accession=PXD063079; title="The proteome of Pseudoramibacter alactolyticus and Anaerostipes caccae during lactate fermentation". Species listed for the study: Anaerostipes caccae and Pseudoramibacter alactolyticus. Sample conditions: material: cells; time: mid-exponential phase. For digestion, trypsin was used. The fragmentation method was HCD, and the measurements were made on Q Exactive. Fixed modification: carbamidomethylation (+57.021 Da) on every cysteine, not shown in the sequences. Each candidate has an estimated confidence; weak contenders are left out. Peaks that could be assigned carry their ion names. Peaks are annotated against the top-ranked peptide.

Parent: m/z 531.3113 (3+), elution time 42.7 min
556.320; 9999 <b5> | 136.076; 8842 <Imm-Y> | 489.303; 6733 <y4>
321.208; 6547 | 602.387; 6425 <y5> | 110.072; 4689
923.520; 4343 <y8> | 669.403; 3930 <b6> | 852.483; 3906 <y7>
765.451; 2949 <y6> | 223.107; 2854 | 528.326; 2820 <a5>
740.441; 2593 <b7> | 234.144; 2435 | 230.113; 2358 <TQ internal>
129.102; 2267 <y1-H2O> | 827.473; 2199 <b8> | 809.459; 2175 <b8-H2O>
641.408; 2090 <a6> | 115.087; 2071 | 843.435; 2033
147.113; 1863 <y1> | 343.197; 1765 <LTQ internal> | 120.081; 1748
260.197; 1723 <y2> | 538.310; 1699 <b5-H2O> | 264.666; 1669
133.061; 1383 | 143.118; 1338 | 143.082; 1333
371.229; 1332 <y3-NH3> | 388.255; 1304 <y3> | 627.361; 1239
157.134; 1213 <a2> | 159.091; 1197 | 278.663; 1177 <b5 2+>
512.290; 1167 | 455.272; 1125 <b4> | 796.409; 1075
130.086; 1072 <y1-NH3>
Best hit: AIRNTIASYLTQIK
Estimated probability: 99%
Theoretical neutral mass: 1590.9093 Da
Mass error: +1.7 ppm
Explained intensity: 70%
Bond coverage: 10 of 13
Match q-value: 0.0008
Protein match: Pyruvate:ferredoxin oxidoreductase (nifJ, E6MEU9)
Residues: 891-904
Taxon: Pseudoramibacter alactolyticus
Order taken from the database: A1-N4